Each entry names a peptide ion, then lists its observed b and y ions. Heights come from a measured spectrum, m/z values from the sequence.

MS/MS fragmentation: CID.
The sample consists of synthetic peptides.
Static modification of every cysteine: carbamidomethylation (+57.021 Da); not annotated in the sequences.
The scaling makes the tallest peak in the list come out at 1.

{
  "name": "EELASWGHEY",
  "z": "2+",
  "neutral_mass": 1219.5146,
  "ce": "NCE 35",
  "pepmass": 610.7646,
  "mz_array": [182.081,259.092,372.177,425.180,443.214,448.183,481.722,505.204,520.228,530.246,691.283,716.325,778.315,849.353,910.405,962.437,1039.448],
  "intensity_array": [0.04,0.08,0.06,0.50,0.05,0.08,0.11,0.91,0.44,0.04,0.56,0.05,1.00,0.36,0.02,0.15,0.05],
  "ion": ["y1","b2","b3","y7++","b4","y3","y8++","y4","b9++","b5","y5","b6","y6","y7","b8","y8","b9"]
}

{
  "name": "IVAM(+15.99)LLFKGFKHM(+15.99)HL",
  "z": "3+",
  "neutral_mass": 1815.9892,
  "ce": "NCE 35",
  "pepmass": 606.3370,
  "mz_array": [213.160,284.197,416.196,431.232,443.224,495.296,507.271,544.316,553.255,568.830,580.805,637.347,657.400,693.889,701.407,767.407,774.925,802.926,804.469,843.455,852.460,885.440],
  "intensity_array": [0.04,0.01,0.02,0.01,0.03,0.01,0.01,0.02,0.08,0.34,0.05,0.06,0.01,0.05,0.01,0.10,0.06,1.00,0.16,0.06,0.18,0.02],
  "ion": ["b2","b3","y3","b4","y7++","b9++","y8++","b5","y4","b10++","y9++","y10++","b6","y11++","b12++","y12++","b13++","y13++","b7","b14++","y14++","y7"]
}

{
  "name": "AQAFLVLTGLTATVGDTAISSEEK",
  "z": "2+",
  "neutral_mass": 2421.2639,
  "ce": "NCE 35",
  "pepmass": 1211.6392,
  "mz_array": [492.230,531.293,579.262,630.361,692.346,743.445,763.383,844.493,864.431,901.514,979.458,1003.039,1014.598,1036.479,1076.573,1115.646,1135.548,1176.121,1186.683,1236.595,1287.731,1307.633,1386.799,1408.680,1443.821,1521.764,1558.848,1578.786,1659.895,1679.833,1730.932,1792.917,1844.016,1891.986,1931.048],
  "intensity_array": [0.04,0.01,0.21,0.05,0.06,0.06,0.07,0.03,0.09,0.04,0.23,0.02,0.15,1.00,0.08,0.19,0.26,0.02,0.09,0.55,0.07,0.33,0.03,0.30,0.06,0.06,0.05,0.27,0.04,0.18,0.02,0.07,0.17,0.03,0.02],
  "ion": ["y4","b5","y5","b6","y6","b7","y7","b8","y8","b9","y9","y20++","b10","y10","y21++","b11","y11","y23++","b12","y12","b13","y13","b14","y14","b15","y15","b16","y16","b17","y17","b18","y18","b19","y19","b20"]
}

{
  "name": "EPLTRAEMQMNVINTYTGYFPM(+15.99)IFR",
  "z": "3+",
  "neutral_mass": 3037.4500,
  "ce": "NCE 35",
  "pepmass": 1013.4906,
  "mz_array": [322.187,340.187,399.211,413.718,435.271,441.234,495.249,523.760,528.761,574.284,582.307,594.281,597.336,651.302,655.816,668.373,679.360,700.837,706.339,757.379,763.361,797.415,814.400,819.903,826.428,864.924,869.437,926.459,928.456,946.456,989.491,991.979,996.979,1025.490,1046.513,1056.008,1056.514,1107.022,1121.528,1147.560,1180.556,1186.050,1187.555,1221.568,1229.083,1299.619,1301.598,1302.600,1310.624,1350.143,1359.142,1400.666,1406.685,1411.672,1432.676,1455.211,1513.750,1525.714,1627.793,1638.798,1851.910],
  "intensity_array": [0.05,0.05,0.03,0.10,0.06,0.05,0.10,0.08,0.08,0.08,0.08,0.10,0.06,0.11,0.10,0.10,0.97,0.22,0.13,0.25,0.11,0.22,0.22,0.16,0.76,0.38,0.13,0.13,0.38,0.60,0.56,1.00,0.46,0.10,0.73,0.10,0.16,0.36,0.10,0.97,0.63,0.17,0.14,0.13,0.14,0.11,0.08,0.17,0.35,0.08,0.16,0.22,0.08,0.14,0.13,0.06,0.16,0.21,0.05,0.08,0.08],
  "ion": ["y2","b3","b7++","y6++","y3","b4","y7++","y8++","b9++","y9++","y4","b10++","b5","b11++","y10++","b6","y5","b12++","y11++","b13++","y12++","b7","b14++","y13++","y6","b15++","y14++","y15++","b8","b16++","y7","y16++","b17++","b18++","y8","y17++","b9","b19++","y18++","y9","b20++","y19++","b10","y20++","b21++","y21++","b11","b22++","y10","y22++","b23++","b12","y23++","y11","b24++","y24++","b13","y12","b14","y13","y15"]
}

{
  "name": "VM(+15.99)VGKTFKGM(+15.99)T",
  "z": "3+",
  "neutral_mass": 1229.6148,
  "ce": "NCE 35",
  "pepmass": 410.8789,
  "mz_array": [120.066,247.111,266.152,300.147,316.675,324.122,346.180,350.670,390.210,403.201,443.229,452.217,482.768,492.763,531.296,556.286,566.280,599.286,700.333],
  "intensity_array": [0.01,0.17,0.02,0.02,0.02,0.03,0.05,0.09,1.00,0.02,0.13,0.07,0.02,0.66,0.11,0.16,0.41,0.08,0.04],
  "ion": ["y1","b2","b5++","y5++","b6++","y3","b3","y6++","b7++","b4","y8++","y4","b9++","y9++","b5","b10++","y10++","y5","y6"]
}

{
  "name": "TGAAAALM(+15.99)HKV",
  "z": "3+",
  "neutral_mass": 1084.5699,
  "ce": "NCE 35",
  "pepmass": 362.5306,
  "mz_array": [159.076,230.114,246.181,301.151,383.240,393.221,428.739,443.225,464.258,484.753,492.768,530.276,643.360],
  "intensity_array": [0.13,0.05,0.02,0.01,0.02,0.10,0.27,0.02,1.00,0.03,0.69,0.03,0.01],
  "ion": ["b2","b3","y2","b4","y3","y7++","y8++","b6","y9++","b10++","y10++","y4","y5"]
}

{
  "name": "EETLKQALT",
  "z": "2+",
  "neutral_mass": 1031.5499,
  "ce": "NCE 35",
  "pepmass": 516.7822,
  "mz_array": [233.150,259.092,360.140,387.740,400.711,432.245,457.253,473.224,560.340,673.424,774.472,800.415,913.499],
  "intensity_array": [0.12,0.08,0.05,0.08,0.05,0.08,1.00,0.08,0.32,0.12,0.25,0.18,0.55],
  "ion": ["y2","b2","b3","y7++","b7++","y4","b8++","b4","y5","y6","y7","b7","b8"]
}

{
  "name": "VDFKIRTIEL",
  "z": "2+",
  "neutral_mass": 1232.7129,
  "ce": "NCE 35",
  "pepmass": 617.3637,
  "mz_array": [215.103,261.145,362.171,372.734,380.229,430.753,436.782,487.295,490.266,510.316,551.816,567.830,603.350,631.377,744.461,759.451,860.499,872.556,973.583,1019.625,1102.625],
  "intensity_array": [0.02,0.02,0.02,0.01,0.04,0.02,0.04,0.07,0.02,1.00,0.17,0.13,0.07,0.14,0.26,0.08,0.02,0.07,0.10,0.03,0.01],
  "ion": ["b2","y2","b3","y6++","b6++","b7++","y7++","b8++","b4","y8++","b9++","y9++","b5","y5","y6","b6","b7","y7","b8","y8","b9"]
}